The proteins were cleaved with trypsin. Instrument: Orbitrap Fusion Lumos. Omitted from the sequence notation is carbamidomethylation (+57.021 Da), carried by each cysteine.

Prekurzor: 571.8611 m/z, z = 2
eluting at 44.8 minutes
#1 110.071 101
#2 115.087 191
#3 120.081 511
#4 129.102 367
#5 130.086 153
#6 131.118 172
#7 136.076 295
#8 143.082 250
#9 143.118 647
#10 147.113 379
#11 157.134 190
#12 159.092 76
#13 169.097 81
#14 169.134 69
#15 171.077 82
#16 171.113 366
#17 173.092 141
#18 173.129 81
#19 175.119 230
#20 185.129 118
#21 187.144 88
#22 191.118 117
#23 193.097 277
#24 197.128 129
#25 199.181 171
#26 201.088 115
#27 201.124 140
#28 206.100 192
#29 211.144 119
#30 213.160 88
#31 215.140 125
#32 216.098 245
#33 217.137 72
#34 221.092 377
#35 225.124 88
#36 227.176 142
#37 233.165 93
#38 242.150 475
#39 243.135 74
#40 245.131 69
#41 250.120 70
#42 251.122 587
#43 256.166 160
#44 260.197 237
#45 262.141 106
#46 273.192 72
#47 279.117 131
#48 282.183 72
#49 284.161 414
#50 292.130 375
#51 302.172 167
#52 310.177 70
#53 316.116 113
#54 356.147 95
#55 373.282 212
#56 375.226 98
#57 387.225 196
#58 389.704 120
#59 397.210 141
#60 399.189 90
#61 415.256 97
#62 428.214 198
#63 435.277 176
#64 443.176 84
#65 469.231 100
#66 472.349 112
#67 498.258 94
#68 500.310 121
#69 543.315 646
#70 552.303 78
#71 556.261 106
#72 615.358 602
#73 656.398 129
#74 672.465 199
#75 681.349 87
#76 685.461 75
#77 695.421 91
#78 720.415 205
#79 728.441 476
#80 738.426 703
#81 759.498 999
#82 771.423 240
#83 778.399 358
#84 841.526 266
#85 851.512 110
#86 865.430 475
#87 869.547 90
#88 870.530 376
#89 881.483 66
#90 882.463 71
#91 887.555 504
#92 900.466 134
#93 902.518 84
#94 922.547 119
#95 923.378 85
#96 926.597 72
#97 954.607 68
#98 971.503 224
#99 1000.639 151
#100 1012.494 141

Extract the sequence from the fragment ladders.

Taking the precursor at m/z 571.8611 with its charge of 2+, we get a neutral mass of 1141.708 Da.

In the y series, reading runs from the C-terminus and begins at water plus a proton (19.018):
y1 147.113: +128.095 = K
y2 260.197: +113.084 = L/I
y3 373.282: +113.085 = L/I
y4 472.349: +99.067 = V
y6 672.465: +200.116 = a gap that may be L/I + S, or T + V (this step gives no order)
y7 759.498: +87.033 = S
y8 887.555: +128.057 = Q
y9 1000.639: +113.084 = L/I
From the last y ion to the intact peptide (MH+): 142.08 = perhaps A + A

Series: b; read from: N-terminus; start: a proton (1.007):
b2 143.082: +142.075 = perhaps A + A
b3 256.166: +113.084 = L/I

So far the sequence reads <142.075>LQS<200.116>VLLK, with masses in place of the unread parts. L stands for leucine or isoleucine, which have the same mass.

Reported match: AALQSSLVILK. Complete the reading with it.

142.075: AA, 142.074 by calculation
200.116: SL, 200.116 by calculation
The peptide's calculated mass is 1141.707 Da.

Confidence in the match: confident, 99%
Peak identities: a_2 115.087, y_1-H2O 129.102, y_1-NH3 130.086, b_2 143.082, y_1 147.113, b_3 256.166, y_2 260.197, y_3 373.282, internal SSLV 387.225, y_8-H2O 2+ 435.277, y_4 472.349, y_6 672.465, y_7 759.498, y_8-H2O 869.547, y_8-NH3 870.530, y_8 887.555, y_9 1000.639
Probable co-eluting peptide: STLLIAGLQAR, charge 2, m/z 571.85; its peaks: y_1 175.119, b_3 302.172, b_4 415.256, y_6 615.358, b_7 656.398, y_7 728.441, y_8 841.526, y_9 954.607